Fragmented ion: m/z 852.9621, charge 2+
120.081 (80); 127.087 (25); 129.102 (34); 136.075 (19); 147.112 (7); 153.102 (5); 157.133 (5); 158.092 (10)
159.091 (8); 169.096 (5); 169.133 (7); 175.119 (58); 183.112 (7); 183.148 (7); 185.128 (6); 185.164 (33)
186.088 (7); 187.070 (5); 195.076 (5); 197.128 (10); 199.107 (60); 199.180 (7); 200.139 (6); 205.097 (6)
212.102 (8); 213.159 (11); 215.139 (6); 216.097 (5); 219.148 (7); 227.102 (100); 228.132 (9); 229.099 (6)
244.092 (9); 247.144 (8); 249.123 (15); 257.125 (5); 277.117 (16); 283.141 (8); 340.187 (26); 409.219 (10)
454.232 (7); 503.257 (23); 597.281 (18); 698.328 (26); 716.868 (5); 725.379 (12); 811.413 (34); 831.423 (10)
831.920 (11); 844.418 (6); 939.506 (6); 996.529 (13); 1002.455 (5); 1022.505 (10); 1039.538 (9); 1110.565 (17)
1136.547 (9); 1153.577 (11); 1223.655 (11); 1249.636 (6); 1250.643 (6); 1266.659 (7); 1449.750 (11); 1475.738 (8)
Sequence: not identified
Observed mass: 1703.910 Da

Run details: Proteins were cut into peptides with trypsin. Dissociation method: HCD.